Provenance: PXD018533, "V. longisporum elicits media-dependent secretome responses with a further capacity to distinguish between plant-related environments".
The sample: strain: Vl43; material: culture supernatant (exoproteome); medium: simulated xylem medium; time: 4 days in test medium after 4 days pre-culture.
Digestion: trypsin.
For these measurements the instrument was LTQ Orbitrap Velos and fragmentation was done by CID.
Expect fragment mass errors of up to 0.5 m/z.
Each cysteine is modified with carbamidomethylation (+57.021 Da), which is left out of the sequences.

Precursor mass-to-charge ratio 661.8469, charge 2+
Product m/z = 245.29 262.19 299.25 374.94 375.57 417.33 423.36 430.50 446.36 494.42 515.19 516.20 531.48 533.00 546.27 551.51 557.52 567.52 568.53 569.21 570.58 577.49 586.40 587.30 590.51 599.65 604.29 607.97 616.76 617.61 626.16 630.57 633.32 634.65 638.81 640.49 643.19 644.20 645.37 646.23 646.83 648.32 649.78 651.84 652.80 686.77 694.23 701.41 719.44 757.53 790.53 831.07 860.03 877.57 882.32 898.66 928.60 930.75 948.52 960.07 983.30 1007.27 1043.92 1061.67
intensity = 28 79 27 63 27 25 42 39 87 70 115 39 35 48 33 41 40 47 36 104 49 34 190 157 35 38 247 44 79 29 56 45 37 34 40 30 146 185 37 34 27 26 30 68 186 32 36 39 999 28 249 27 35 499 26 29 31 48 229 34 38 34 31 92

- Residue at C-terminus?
  Arginine, symbol R.

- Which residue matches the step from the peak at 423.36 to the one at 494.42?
  It works out to 71.06, which fits alanine (A) (residue mass 71.04).

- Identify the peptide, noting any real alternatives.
  FNLASAPGAATFR - 0.99

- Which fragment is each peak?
  245.29 (b2-NH3) | 262.19 (b2) | 423.36 (y3) | 446.36 (b4) | 494.42 (y4) | 515.19 (b5-H2O) | 586.40 (b6-H2O) | 604.29 (b6) | 652.80 (p-H2O 2+) | 719.44 (y7) | 790.53 (y8) | 877.57 (y9) | 948.52 (y10) | 1061.67 (y11)

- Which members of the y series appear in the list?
  y3, y4, y7, y8, y9, y10 and y11.

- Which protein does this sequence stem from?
  rhamnogalacturonan endolyase (BN1708_000852, A0A0G4M7R6), residues 1087 to 1099; the same sequence is also encoded elsewhere (other genes: 3).